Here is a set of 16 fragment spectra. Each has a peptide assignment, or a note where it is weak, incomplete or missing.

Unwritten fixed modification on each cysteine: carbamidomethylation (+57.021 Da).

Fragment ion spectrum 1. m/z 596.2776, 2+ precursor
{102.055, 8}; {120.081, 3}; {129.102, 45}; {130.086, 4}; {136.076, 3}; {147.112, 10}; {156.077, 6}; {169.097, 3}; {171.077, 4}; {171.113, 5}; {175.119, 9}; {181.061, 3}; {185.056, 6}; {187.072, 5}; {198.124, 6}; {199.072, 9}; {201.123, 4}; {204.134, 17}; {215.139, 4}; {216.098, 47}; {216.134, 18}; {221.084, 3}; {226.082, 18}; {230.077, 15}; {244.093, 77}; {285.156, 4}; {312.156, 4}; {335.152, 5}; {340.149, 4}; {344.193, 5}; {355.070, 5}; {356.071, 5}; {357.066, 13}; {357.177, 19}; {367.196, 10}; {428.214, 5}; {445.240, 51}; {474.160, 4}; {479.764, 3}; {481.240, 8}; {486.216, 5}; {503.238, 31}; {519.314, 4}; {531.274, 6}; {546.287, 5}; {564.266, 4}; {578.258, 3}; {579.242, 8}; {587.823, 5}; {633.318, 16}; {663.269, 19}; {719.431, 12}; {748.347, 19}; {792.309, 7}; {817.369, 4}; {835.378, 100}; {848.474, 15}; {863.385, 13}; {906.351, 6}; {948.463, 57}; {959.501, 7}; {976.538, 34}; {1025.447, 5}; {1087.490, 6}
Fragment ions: 835.378: y7, 244.093: b2, 948.463: y8, 216.098: a2, 357.177: b3, 226.082: b2-H2O, 175.119: y1, 102.055: imm. E, 486.216: b4, 817.369: y7-H2O, 340.149: b3-NH3
Peptide: (ac)-NSLEELSSDR
Match probability: 0.35

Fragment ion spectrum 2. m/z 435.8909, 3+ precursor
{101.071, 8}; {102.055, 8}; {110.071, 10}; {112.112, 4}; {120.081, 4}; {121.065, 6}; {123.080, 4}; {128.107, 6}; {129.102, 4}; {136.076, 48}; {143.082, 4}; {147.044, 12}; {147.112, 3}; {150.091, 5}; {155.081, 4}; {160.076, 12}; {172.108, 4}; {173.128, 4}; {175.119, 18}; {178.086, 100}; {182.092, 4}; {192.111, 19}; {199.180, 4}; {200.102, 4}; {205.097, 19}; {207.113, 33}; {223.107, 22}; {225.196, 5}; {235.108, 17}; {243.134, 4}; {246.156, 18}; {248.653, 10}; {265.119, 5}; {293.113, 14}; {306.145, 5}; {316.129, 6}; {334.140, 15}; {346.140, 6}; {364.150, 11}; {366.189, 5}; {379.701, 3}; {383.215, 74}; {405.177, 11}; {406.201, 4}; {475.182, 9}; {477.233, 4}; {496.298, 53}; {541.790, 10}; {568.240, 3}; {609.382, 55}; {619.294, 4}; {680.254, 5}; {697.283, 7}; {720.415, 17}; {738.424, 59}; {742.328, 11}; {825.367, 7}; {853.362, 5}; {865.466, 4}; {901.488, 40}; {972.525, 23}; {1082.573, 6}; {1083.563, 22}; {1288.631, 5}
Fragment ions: 178.086: a1, 383.215: y3, 738.424: y6, 609.382: y5, 496.298: y4, 136.076: imm. Y, 901.488: y7, 207.113: int. AY-CO, 972.525: y8, 1083.563: y9-NH3, 192.111: y3²⁺, 246.156: y2, 175.119: y1, 720.415: y6-H2O, 235.108: int. AY, 334.140: b2, 293.113: int. YE, 364.150: int. AYE, 405.177: b3, 248.653: y4²⁺, 110.071: imm. H, 541.790: y9-H2O²⁺, 101.071: imm. Q, 102.055: imm. E, 697.283: b5, 346.140: int. AYE-H2O, 316.129: b2-H2O, 1082.573: y9-H2O, 306.145: a2, 366.189: y3-NH3, 680.254: b5-NH3, 265.119: int. YE-CO, 243.134: int. EL, 172.108: int. QA-CO, 200.102: int. QA, 477.233: int. AYEL, 568.240: b4
Peptide: (ac)-YQAYELIHAR
Match probability: 0.85
Formula: C60H88N16O17 | Residues the ladder does not order: Y1-Q2

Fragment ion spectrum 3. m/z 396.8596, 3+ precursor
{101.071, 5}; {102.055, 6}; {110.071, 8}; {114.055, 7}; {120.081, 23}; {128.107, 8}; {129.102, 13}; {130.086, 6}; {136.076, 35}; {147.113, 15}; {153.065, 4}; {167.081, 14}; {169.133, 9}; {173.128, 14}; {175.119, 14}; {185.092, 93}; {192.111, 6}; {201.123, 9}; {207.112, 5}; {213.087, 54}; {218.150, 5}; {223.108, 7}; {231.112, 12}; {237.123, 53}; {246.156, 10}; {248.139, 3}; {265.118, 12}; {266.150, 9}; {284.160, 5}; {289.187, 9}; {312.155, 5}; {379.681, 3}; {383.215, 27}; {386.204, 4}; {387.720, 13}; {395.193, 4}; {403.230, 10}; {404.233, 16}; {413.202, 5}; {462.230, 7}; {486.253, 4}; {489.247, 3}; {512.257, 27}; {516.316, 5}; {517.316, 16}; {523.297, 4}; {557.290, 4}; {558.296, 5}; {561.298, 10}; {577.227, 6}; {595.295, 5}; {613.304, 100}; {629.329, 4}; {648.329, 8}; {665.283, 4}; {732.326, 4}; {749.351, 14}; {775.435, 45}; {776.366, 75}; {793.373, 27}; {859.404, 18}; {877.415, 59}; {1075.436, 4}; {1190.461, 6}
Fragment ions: 613.304: y5, 185.092: a2, 776.366: y6, 877.415: y7, 213.087: b2, 237.123: int. TY-CO, 136.076: imm. Y, 512.257: y4, 383.215: y3, 859.404: y7-H2O, 173.128: int. VT-CO, 175.119: y1, 265.118: int. TY, 246.156: y2, 201.123: int. VT, 110.071: imm. H, 114.055: a1, 102.055: imm. E, 192.111: y3²⁺, 312.155: b3, 413.202: b4, 284.160: a3, 595.295: y5-H2O, 395.193: b4-H2O, 379.681: y6-H2O²⁺
Peptide: (+26)-DAVTYTEHAR
Match probability: 0.80

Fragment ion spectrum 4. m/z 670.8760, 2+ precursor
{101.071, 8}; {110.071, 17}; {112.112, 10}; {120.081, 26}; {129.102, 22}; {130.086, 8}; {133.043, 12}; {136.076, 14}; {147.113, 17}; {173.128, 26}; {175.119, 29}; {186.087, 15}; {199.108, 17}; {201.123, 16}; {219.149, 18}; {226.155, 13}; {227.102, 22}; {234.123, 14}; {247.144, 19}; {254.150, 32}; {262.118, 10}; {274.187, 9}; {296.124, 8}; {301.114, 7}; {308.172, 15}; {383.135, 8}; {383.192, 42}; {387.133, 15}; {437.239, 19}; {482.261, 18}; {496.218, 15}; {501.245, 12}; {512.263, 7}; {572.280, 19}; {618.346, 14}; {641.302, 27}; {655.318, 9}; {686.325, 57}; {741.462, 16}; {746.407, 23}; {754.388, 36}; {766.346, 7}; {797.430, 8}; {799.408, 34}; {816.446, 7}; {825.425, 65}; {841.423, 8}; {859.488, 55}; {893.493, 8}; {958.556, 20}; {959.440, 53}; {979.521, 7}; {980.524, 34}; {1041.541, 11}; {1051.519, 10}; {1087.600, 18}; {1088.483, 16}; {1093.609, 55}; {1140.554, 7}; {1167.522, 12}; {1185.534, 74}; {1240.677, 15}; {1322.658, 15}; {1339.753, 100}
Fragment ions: 859.488: y8, 383.192: b3, 254.150: b2, 746.407: y7, 129.102: y1-H2O, 958.556: y9, 482.261: b4, 1087.600: y10, 147.113: y1, 618.346: y6, 226.155: a2, 112.112: a1, 130.086: y1-NH3, 101.071: imm. Q
Peptide: (+26)-INEVLQAEASLK
Match probability: 0.85
Residues the ladder does not order: I1-N2, A7-L11

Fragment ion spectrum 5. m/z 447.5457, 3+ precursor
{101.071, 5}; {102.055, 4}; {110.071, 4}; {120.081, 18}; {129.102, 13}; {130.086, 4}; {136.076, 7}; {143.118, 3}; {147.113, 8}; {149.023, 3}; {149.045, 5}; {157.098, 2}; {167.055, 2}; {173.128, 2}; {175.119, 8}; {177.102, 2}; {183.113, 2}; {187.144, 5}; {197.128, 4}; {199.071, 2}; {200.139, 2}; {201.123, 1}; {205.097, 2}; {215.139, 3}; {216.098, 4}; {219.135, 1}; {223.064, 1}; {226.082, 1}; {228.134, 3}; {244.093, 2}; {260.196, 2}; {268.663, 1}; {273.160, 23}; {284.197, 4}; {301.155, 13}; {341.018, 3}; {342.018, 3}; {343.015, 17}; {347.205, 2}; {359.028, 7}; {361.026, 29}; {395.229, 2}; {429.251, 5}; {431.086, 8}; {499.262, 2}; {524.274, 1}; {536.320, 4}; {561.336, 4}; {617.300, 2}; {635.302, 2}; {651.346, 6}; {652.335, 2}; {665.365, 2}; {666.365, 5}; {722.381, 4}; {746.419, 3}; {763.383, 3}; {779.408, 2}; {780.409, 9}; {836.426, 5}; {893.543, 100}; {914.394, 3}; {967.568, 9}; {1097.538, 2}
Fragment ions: 120.081: imm. F, 129.102: y1-H2O, 147.113: y1, 651.346: y6, 836.426: y8, 722.381: y7, 536.320: y5, 130.086: y1-NH3, 102.055: imm. E, 216.098: a2, 244.093: b2, 1097.538: y11, 268.663: y5²⁺, 226.082: b2-H2O
Peptide: NEGGFNAN(deam)GGFKK
Match probability: 0.90
Formula: C58H85N17O20 | Residues the ladder does not order: N1-E2, G3-F5, G9-K12

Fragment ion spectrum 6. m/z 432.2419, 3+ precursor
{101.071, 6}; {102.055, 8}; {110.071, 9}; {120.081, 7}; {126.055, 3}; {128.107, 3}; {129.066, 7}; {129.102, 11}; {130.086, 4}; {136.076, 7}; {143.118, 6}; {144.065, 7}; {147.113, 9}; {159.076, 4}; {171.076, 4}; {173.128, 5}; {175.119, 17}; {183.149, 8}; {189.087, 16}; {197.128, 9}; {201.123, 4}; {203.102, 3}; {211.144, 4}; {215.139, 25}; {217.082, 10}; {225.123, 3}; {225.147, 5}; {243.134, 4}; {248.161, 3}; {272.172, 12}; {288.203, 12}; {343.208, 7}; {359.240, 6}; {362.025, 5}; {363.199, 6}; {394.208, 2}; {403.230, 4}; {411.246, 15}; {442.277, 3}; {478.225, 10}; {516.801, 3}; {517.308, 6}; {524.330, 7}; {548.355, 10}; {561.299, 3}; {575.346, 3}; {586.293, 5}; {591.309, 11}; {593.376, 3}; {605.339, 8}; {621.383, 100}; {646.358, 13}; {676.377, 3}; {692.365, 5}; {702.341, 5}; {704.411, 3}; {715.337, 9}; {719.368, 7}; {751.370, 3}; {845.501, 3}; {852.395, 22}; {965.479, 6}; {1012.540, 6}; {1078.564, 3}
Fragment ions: 175.119: y1, 591.309: y5, 478.225: y4, 719.368: y6, 363.199: y3, 101.071: imm. Q, 1012.540: y9, 702.341: y6-NH3, 704.411: b7
Peptide: (+26)-AGKPPVQIDTSR
Match probability: 0.30

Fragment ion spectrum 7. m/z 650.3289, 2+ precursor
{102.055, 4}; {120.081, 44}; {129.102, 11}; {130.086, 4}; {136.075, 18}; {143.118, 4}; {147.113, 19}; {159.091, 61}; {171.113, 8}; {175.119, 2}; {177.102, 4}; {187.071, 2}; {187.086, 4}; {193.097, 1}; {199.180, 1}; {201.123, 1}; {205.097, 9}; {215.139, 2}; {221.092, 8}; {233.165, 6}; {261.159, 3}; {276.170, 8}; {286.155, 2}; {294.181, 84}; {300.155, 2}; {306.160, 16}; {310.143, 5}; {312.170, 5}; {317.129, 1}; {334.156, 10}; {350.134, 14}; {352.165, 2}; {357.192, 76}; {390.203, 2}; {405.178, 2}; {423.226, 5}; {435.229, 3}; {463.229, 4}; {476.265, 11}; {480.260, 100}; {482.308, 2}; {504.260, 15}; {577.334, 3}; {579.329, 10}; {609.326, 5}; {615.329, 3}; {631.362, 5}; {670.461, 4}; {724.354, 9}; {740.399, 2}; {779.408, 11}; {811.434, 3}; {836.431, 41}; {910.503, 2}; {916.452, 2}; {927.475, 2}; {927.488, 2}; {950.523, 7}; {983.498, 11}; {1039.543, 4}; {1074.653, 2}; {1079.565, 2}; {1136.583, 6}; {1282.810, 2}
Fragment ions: 147.113: y1, 136.075: imm. Y, 350.134: b3, 129.102: y1-H2O, 724.354: y6, 221.092: b2, 950.523: y8, 1136.583: y10, 310.143: y2, 423.226: y3, 609.326: y5, 102.055: imm. E, 130.086: y1-NH3, 1079.565: y9, 193.097: a2
Peptide: YGEIIDSVIM(diox)K
Match probability: 0.40

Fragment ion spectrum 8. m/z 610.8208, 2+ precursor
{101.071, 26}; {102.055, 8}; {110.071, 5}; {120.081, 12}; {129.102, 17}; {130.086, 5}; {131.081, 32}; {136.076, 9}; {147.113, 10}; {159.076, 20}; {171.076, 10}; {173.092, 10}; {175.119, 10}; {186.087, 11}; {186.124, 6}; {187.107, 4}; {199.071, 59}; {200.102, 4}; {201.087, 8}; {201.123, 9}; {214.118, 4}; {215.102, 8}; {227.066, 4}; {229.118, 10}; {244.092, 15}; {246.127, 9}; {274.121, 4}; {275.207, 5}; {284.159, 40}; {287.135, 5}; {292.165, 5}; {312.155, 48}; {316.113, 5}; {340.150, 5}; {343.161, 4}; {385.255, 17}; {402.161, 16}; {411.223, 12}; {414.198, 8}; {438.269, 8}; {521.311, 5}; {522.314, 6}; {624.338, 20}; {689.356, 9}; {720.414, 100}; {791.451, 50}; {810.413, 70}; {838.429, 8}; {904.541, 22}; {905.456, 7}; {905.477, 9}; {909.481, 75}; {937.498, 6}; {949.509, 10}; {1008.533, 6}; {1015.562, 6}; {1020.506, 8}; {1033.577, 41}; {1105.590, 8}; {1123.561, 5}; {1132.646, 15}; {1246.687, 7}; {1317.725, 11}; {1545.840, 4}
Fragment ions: 909.481: y7, 810.413: y6, 199.071: b2, 312.155: b3, 284.159: a3, 624.338: y5, 129.102: y1-H2O, 411.223: b4, 171.076: a2, 147.113: y1, 136.076: imm. Y, 438.269: y3, 275.207: y2, 130.086: y1-NH3
Peptide: (+26)-DGIVWADYKK
Match probability: 0.80

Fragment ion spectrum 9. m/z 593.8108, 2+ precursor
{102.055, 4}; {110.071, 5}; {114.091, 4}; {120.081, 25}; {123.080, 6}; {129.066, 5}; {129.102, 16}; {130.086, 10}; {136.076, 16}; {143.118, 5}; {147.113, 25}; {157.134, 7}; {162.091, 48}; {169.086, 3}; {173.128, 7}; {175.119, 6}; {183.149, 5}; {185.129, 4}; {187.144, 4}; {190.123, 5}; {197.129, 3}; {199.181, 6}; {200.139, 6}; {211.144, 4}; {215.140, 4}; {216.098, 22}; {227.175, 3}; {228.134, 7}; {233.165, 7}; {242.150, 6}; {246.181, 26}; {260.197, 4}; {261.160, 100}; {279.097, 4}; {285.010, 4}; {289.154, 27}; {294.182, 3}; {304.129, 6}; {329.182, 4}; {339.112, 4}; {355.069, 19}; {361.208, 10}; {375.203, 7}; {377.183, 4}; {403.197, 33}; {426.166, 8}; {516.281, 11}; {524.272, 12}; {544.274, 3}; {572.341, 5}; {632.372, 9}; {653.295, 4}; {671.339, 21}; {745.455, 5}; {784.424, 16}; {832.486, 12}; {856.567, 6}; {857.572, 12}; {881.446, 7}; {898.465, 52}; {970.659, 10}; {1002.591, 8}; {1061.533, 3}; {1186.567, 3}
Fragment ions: 261.160: a2, 898.465: y7, 403.197: b3, 289.154: b2, 246.181: y2, 147.113: y1, 120.081: imm. F, 671.339: y5, 784.424: y6, 129.102: y1-H2O, 136.076: imm. Y, 524.272: y4, 516.281: b4, 130.086: y1-NH3, 361.208: y3, 426.166: int. FYD, 375.203: a3, 228.134: int. NL, 881.446: y7-NH3, 200.139: int. NL-CO, 279.097: int. YD, 1061.533: y8
Peptide: (+26)-VYNLFYDVK
Match probability: 0.80

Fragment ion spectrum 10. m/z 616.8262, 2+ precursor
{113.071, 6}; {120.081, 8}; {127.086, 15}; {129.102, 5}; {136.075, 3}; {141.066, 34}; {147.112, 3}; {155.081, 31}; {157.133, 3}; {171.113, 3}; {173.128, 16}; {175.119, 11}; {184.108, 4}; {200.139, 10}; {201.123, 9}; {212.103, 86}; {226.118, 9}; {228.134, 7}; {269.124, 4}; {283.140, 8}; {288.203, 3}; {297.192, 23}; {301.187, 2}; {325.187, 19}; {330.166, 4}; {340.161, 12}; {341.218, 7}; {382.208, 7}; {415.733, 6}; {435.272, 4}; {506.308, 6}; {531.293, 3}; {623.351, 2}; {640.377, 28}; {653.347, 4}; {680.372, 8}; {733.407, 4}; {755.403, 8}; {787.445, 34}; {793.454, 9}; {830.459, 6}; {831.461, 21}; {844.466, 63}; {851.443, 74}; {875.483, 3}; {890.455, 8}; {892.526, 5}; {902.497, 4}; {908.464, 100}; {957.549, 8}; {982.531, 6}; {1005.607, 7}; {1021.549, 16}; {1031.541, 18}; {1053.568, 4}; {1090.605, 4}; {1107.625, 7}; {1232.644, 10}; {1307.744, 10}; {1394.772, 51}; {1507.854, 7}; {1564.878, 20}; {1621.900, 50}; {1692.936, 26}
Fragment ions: 908.464: y8, 212.103: b3, 851.443: y7, 844.466: y8-CH4SO, 787.445: y7-CH4SO, 141.066: b2, 297.192: a4, 325.187: b4, 1021.549: y9, 175.119: y1, 1232.644: p, 890.455: y8-H2O, 957.549: y9-CH4SO, 120.081: imm. F, 382.208: b5, 113.071: a2, 506.308: y4, 435.272: y3, 184.108: a3, 653.347: y5, 288.203: y2
Peptide: (+26)-GGALGPTM(ox)AFLR
Match probability: 0.85
Residues the ladder does not order: G1-G2, P6-T7

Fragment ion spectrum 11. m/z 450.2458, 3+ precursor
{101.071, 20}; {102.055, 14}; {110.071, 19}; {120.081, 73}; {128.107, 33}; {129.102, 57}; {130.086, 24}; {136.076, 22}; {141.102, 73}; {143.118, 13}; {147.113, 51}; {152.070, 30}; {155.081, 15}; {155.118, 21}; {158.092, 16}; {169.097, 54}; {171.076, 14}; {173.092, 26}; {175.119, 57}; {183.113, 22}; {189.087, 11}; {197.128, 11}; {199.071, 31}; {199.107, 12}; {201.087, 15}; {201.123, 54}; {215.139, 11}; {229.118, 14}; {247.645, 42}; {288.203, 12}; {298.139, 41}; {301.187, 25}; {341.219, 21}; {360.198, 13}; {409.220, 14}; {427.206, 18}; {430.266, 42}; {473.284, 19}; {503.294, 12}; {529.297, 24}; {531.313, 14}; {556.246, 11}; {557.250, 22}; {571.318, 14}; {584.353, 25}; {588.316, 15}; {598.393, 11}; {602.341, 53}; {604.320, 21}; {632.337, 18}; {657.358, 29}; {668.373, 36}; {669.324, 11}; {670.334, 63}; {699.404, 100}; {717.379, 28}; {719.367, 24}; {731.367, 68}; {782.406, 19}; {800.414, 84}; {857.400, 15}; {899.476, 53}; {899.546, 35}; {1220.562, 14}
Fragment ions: 175.119: y1, 173.092: b2, 719.367: y6, 101.071: imm. Q, 473.284: y8²⁺, 158.092: y1-NH3, 588.316: y10²⁺, 155.081: b2-H2O, 102.055: imm. E, 360.198: y6²⁺
Peptide: TAETLLNKQSSR as its M+1 isotope
Match probability: 0.40

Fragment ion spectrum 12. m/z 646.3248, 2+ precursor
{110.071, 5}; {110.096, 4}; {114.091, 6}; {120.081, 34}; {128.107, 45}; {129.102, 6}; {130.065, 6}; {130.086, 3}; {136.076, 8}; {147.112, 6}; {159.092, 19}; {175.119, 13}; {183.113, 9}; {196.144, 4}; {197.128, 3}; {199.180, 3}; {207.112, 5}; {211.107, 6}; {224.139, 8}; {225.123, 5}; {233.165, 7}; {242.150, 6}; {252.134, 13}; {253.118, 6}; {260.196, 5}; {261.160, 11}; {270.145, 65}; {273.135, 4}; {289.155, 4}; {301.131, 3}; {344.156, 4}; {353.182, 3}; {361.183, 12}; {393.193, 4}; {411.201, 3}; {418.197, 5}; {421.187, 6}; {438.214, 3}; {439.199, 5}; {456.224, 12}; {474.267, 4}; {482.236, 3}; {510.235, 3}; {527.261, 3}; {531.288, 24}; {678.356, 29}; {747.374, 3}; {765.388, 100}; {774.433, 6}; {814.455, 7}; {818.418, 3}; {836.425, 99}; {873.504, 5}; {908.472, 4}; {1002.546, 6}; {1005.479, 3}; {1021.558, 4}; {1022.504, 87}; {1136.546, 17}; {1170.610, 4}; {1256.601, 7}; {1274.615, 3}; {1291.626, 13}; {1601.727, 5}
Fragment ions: 765.388: y7, 836.425: y8, 1022.504: y9, 270.145: b2, 128.107: a1, 120.081: imm. F, 678.356: y6, 531.288: y5, 159.092: imm. W, 1136.546: y10, 175.119: y1, 252.134: b2-H2O, 456.224: b3, 361.183: y3, 253.118: b2-NH3, 242.150: a2, 439.199: b3-NH3, 474.267: y4, 273.135: int. NW-CO, 344.156: y3-NH3, 1005.479: y9-NH3, 510.235: b4-NH3, 747.374: y7-H2O, 818.418: y8-H2O, 527.261: b4, 301.131: int. NW, 438.214: b3-H2O
Peptide: (ac)-LNWASFGIGER
Match probability: 0.35

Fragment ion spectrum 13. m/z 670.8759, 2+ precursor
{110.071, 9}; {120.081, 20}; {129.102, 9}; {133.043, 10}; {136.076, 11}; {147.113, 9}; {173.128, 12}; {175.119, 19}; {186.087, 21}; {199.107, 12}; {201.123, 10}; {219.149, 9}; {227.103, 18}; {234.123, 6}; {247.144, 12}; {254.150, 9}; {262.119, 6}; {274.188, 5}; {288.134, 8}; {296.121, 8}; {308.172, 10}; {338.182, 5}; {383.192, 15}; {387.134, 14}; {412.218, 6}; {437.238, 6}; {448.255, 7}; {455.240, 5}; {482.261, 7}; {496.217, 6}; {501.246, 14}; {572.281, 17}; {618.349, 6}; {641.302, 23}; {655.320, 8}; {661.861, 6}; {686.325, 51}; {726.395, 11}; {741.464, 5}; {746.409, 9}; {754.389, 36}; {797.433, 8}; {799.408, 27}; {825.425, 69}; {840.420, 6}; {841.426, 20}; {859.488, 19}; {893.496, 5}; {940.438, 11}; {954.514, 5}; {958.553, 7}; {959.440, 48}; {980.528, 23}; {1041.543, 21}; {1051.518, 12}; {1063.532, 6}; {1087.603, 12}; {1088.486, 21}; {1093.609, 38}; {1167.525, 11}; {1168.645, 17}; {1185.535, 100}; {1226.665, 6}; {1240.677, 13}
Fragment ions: -
Peptide: unknown

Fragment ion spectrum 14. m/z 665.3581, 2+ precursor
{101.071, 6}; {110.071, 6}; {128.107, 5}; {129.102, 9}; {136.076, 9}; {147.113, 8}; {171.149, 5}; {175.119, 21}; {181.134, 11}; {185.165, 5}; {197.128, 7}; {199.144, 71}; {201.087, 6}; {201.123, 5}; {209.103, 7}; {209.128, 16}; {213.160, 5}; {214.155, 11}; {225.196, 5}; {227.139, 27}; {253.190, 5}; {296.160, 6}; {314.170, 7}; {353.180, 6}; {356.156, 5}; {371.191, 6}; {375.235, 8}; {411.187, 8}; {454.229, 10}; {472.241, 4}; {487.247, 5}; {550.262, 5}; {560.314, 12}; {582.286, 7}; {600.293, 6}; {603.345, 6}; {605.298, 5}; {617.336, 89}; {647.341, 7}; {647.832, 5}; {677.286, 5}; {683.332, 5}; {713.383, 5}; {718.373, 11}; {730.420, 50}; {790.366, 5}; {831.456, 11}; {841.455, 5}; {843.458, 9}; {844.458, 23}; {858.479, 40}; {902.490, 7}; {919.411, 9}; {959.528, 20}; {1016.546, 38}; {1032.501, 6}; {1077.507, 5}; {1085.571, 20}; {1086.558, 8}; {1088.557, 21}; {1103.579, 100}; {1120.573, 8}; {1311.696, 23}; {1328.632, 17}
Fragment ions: 1103.579: y11, 617.336: y6, 199.144: a2, 730.420: y7, 858.479: y8, 1016.546: y10, 227.139: b2, 175.119: y1, 1085.571: y11-H2O, 959.528: y9, 209.128: b2-H2O, 560.314: y5, 454.229: b5-H2O, 375.235: y3, 1086.558: y11-NH3, 582.286: b6-H2O, 314.170: b3, 296.160: b3-H2O, 353.180: b4-H2O, 101.071: imm. Q, 600.293: b6, 371.191: b4, 201.123: int. LS, 713.383: b7, 841.455: y8-NH3, 472.241: b5
Peptide: (ac)-ALSGTQLGGQSIR
Match probability: 0.70

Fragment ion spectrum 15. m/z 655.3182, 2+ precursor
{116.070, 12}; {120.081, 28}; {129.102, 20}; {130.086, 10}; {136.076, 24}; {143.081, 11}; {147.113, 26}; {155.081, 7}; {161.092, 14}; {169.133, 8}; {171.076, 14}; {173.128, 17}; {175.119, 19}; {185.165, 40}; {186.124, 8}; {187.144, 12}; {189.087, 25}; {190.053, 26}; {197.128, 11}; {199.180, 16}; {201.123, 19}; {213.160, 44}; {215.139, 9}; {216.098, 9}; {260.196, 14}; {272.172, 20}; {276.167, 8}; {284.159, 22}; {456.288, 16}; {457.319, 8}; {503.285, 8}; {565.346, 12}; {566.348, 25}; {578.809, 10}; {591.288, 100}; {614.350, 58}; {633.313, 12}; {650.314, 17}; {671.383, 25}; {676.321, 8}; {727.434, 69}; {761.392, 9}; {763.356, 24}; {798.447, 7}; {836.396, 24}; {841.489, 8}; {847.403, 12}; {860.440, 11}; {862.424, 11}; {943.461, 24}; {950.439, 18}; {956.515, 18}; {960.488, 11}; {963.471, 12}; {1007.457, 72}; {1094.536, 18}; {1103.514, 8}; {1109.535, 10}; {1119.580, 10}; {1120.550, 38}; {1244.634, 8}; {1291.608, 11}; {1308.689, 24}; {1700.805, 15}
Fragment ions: 1007.457: y8, 1120.550: y9, 147.113: y1, 189.087: b2, 836.396: y6, 943.461: y8-CH4SO, 284.159: b3-H2O, 129.102: y1-H2O, 950.439: y7, 650.314: y5, 161.092: a2, 260.196: y2, 171.076: b2-H2O, 130.086: y1-NH3, 1103.514: y9-NH3, 503.285: y4
Peptide: STLGNWM(ox)NEIK as its M+1 isotope
Match probability: 0.99
Formula: C56H89N15O19S | Residues the ladder does not order: S1-T2, N8-E9

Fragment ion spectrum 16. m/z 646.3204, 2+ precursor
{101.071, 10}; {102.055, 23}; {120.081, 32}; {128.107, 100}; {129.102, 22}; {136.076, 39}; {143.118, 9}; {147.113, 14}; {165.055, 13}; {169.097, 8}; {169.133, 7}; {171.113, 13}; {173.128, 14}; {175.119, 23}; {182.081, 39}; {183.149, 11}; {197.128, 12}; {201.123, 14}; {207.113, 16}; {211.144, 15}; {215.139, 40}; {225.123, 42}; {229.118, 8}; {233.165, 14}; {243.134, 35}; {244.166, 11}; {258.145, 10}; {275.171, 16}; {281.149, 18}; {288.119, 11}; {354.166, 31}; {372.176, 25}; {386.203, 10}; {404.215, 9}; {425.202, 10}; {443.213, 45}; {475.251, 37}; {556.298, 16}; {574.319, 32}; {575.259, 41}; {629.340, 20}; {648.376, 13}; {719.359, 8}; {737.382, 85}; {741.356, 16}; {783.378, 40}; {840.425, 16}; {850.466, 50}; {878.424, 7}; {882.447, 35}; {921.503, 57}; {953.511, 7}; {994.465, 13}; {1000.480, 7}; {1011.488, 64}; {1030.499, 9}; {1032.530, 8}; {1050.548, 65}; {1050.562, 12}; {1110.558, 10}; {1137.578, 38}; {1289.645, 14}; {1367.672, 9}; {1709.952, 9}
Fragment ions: -
Peptide: no peptide assigned

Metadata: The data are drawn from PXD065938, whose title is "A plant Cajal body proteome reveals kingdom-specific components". The sample is from Nicotiana benthamiana. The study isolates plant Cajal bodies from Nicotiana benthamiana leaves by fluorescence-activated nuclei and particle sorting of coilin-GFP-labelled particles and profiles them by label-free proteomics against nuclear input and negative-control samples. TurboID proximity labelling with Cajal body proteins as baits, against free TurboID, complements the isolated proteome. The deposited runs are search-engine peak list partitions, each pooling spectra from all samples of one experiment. The digest was prepared with trypsin. Fragment m/z values are singly charged equivalents where a charge could be assigned, and as recorded otherwise.